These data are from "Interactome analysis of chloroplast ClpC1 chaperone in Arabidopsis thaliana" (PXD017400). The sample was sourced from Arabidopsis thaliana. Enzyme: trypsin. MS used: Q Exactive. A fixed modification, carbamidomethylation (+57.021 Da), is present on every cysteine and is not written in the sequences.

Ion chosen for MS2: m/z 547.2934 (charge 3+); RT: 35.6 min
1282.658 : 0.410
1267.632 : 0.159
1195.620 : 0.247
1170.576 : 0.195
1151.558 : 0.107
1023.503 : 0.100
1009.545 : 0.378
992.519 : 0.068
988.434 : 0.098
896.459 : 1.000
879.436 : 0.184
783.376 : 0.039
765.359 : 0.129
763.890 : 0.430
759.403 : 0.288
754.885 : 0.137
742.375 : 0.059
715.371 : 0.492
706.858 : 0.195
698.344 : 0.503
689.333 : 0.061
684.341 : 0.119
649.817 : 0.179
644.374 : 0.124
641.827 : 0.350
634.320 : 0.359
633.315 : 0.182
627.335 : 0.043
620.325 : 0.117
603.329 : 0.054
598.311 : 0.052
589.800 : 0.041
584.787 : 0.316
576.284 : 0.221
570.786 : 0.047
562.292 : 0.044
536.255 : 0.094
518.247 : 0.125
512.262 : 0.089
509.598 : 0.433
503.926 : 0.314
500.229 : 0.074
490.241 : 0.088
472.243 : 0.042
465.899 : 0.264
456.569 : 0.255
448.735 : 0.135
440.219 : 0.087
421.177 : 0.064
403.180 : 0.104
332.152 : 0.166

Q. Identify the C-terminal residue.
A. The residue is leucine or isoleucine (L/I).

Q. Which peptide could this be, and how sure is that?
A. IPFSWIHDREVQL [99%]

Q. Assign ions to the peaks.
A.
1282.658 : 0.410 y_10+
1267.632 : 0.159 unknown
1195.620 : 0.247 y_9+
1170.576 : 0.195 unknown
1151.558 : 0.107 unknown
1023.503 : 0.100 unknown
1009.545 : 0.378 y_8+
992.519 : 0.068 y_8-NH3+
988.434 : 0.098 unknown
896.459 : 1.000 y_7+
879.436 : 0.184 y_7-NH3+
783.376 : 0.039 unknown
765.359 : 0.129 unknown
763.890 : 0.430 y_12++
759.403 : 0.288 y_6+
754.885 : 0.137 b_12++
742.375 : 0.059 y_6-NH3+
715.371 : 0.492 y_11++
706.858 : 0.195 y_11-NH3++
698.344 : 0.503 unknown
689.333 : 0.061 unknown
684.341 : 0.119 unknown
649.817 : 0.179 unknown
644.374 : 0.124 y_5+
641.827 : 0.350 y_10++
634.320 : 0.359 unknown
633.315 : 0.182 y_10-NH3++
627.335 : 0.043 unknown
620.325 : 0.117 unknown
603.329 : 0.054 unknown
598.311 : 0.052 y_9++
589.800 : 0.041 y_9-NH3++
584.787 : 0.316 unknown
576.284 : 0.221 unknown
570.786 : 0.047 unknown
562.292 : 0.044 unknown
536.255 : 0.094 unknown
518.247 : 0.125 unknown
512.262 : 0.089 unknown
509.598 : 0.433 y_12+++
503.926 : 0.314 unknown
500.229 : 0.074 unknown
490.241 : 0.088 unknown
472.243 : 0.042 unknown
465.899 : 0.264 unknown
456.569 : 0.255 unknown
448.735 : 0.135 y_7++
440.219 : 0.087 y_7-NH3++
421.177 : 0.064 unknown
403.180 : 0.104 unknown
332.152 : 0.166 unknown